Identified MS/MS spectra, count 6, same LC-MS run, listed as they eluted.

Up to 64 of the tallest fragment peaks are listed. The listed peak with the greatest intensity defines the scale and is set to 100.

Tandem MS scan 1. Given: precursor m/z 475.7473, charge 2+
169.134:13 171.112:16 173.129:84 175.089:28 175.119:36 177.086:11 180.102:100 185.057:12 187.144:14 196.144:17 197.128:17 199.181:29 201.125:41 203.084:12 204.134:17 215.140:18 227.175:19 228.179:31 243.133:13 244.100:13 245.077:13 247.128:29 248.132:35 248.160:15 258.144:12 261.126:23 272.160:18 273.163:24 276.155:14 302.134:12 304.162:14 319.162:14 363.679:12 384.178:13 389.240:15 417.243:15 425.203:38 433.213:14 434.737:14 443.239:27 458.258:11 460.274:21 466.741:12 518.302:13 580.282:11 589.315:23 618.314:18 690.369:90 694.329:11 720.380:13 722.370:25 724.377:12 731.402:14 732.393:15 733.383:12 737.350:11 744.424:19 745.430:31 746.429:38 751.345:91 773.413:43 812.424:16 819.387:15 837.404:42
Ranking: {"IM(ox)TEALEK": 0.99}
Chemical formula: C40H71N9O15S; Theoretical neutral mass: 949.4790 Da; Precursor error: +1.1 ppm; Bond coverage: 6 of 7; Source protein: LL-diaminopimelate aminotransferase (dapL, O66630); Observed mass: 949.480 Da
Assignments: {"276.155": "y2+", "389.240": "y3+", "460.274": "y4+", "589.315": "y5+", "690.369": "y6+", "837.404": "y7+", "261.126": "b2+", "258.144": "y2-H2O+", "819.387": "y7-H2O+", "197.128": "b2-CH4SO+", "466.741": "p-H2O++"}

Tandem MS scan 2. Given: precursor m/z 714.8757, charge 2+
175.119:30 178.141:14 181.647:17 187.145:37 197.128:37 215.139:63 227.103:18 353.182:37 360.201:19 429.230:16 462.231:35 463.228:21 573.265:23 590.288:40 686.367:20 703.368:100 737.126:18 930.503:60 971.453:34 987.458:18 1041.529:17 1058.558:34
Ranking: {"EIQQNILQNNSK": 0.90}
Chemical formula: C59H101N19O22; Theoretical neutral mass: 1427.7369 Da; Precursor error: -0.0 ppm; Bond coverage: 5 of 11; Source protein: Flagellar protein FlaG (aq_2000, O67804); Observed mass: 1427.737 Da
Assignments: {"462.231": "y4+", "590.288": "y5+", "703.368": "y6+", "930.503": "y8+", "1058.558": "y9+", "573.265": "y5-NH3+", "1041.529": "y9-NH3+", "353.182": "b3-H2O+", "215.139": "a2+"}

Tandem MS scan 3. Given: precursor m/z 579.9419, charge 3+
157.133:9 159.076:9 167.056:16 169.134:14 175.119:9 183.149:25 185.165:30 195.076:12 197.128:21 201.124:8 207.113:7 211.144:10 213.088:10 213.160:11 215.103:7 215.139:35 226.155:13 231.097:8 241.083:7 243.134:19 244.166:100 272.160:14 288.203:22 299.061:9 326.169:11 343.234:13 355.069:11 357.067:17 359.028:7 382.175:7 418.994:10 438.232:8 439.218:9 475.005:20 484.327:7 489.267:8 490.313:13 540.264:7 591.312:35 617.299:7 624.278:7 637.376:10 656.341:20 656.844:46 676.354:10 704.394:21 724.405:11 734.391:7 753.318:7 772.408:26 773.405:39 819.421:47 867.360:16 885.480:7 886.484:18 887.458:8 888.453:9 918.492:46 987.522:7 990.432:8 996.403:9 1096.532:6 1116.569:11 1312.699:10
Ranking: {"EEFVHENESFFVPK": 0.90}
Chemical formula: C81H112N18O25; Theoretical neutral mass: 1736.8046 Da; Precursor error: -0.4 ppm; Bond coverage: 6 of 13; Source protein: mannose-1-phosphate guanylyltransferase (xanB, O66852); Observed mass: 1736.804 Da
Assignments: {"244.166": "y2+", "343.234": "y3+", "637.376": "y5+", "724.405": "y6+", "1096.532": "y9+", "617.299": "y10++", "226.155": "y2-H2O+", "241.083": "b2-H2O+", "624.278": "b5-H2O+", "753.318": "b6-H2O+", "867.360": "b7-H2O+", "996.403": "b8-H2O+", "231.097": "a2+", "382.175": "int(SFF)"}
Likely also present: EIVDITSDLR (2+), giving y1+ 175.119, b2+ 243.134, y2+ 288.203, y5+ 591.312, y6+ 704.394, y7+ 819.421, y8+ 918.492

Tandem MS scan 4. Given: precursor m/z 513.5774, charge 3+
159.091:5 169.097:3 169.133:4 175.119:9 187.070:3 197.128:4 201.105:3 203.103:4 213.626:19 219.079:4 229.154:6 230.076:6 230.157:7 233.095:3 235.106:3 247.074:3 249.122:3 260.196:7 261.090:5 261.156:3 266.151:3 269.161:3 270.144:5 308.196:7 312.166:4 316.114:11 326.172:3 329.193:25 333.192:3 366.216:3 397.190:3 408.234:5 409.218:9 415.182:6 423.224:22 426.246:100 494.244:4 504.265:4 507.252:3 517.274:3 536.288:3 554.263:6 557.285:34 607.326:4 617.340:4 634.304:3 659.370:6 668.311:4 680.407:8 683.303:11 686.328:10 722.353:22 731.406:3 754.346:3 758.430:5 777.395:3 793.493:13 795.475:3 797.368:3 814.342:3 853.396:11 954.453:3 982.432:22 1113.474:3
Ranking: {"APMPPIDMEMPPGR": 0.99}
Chemical formula: C66H107N17O19S3; Theoretical neutral mass: 1537.7091 Da; Precursor error: +0.8 ppm; Bond coverage: 10 of 13; Source protein: Ferredoxin oxidoreductase alpha subunit (forA1, O67254); Observed mass: 1537.710 Da
Assignments: {"175.119": "y1+", "329.193": "y3+", "426.246": "y4+", "213.626": "y4++", "557.285": "y5+", "686.328": "y6+", "169.097": "b2+", "397.190": "b4+", "494.244": "b5+", "607.326": "b6+", "722.353": "b7+", "853.396": "b8+", "982.432": "b9+", "1113.474": "b10+", "312.166": "y3-NH3+", "408.234": "y4-H2O+", "409.218": "y4-NH3+", "668.311": "y6-H2O+", "219.079": "int(DM-CO)", "233.095": "int(ME-CO)", "247.074": "int(DM)", "261.090": "int(ME)", "308.196": "int(PPI)", "326.172": "int(PID)", "423.224": "int(PPID)", "536.288": "int(PMPPI)", "554.263": "int(PPIDM)", "683.303": "int(PPIDME)"}

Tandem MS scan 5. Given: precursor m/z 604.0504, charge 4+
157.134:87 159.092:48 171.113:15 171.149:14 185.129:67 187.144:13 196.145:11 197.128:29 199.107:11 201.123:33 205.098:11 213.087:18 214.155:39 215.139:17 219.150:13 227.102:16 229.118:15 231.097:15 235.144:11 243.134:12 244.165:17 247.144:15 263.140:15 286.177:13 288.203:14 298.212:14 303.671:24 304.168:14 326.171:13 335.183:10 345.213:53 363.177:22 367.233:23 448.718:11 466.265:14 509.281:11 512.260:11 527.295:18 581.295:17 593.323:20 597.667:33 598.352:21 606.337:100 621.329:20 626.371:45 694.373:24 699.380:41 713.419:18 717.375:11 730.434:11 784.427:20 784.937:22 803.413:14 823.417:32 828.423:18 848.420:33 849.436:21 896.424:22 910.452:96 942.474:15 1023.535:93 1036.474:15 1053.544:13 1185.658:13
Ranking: {"ETIWGEYGKPEFQLEPAGHPK": 0.90}
Chemical formula: C112H161N27O33; Theoretical neutral mass: 2412.1750 Da; Precursor error: -1.0 ppm; Bond coverage: 6 of 20; Source protein: Sulfur oxygenase reductase (sor, O66762); Observed mass: 2412.172 Da
Assignments: {"244.165": "y2+", "509.281": "y5+", "606.337": "y6+", "303.671": "y6++", "849.436": "y15++", "942.474": "y17++", "231.097": "b2+", "213.087": "b2-H2O+", "326.171": "b3-H2O+", "159.092": "immonium W"}

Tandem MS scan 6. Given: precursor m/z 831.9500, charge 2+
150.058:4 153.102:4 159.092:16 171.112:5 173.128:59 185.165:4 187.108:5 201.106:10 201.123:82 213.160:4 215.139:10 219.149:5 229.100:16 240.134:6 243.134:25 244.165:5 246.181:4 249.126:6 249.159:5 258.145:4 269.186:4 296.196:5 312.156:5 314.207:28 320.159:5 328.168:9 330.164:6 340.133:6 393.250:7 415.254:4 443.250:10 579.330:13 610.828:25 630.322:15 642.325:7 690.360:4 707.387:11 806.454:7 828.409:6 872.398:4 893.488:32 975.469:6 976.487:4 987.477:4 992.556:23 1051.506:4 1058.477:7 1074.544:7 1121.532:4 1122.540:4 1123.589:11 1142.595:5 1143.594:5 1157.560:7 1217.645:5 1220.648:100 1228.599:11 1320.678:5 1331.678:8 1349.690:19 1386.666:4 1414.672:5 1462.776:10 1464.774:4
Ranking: {"TVIEPMVSVQWFVK": 0.99}
Chemical formula: C79H123N17O20S; Theoretical neutral mass: 1661.8851 Da; Precursor error: +0.2 ppm; Bond coverage: 11 of 13; Source protein: Valine--tRNA ligase (valS, O67411); Observed mass: 1661.885 Da
Assignments: {"246.181": "y2+", "393.250": "y3+", "579.330": "y4+", "707.387": "y5+", "806.454": "y6+", "893.488": "y7+", "992.556": "y8+", "1123.589": "y9+", "1220.648": "y10+", "610.828": "y10++", "1349.690": "y11+", "1462.776": "y12+", "201.123": "b2+", "314.207": "b3+", "443.250": "b4+", "690.360": "y5-NH3+", "1331.678": "y11-H2O+", "296.196": "b3-H2O+", "173.128": "a2+", "415.254": "a4+", "185.165": "int(VI-CO)", "187.108": "int(VS)", "201.106": "int(PM-CO)", "213.160": "int(VI)", "215.139": "int(IE-CO)", "229.100": "int(PM)", "243.134": "int(IE)", "328.168": "int(PMV)", "642.325": "int(PMVSVQ)", "159.092": "immonium W"}

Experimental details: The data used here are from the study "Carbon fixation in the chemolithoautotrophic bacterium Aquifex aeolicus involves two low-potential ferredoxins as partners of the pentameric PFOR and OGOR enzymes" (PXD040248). organism=Aquifex aeolicus. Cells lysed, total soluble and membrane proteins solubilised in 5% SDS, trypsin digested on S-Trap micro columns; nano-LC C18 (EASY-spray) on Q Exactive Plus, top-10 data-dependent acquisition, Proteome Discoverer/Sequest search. Sample conditions: strain: VF5; material: cells; medium: SME mineral medium with thiosulfate under H2/CO2; time: late exponential phase; extract: total protein extract (5% SDS), S-Trap digestion. The peptides result from digestion with trypsin. The technique used to fragment the peptides was HCD.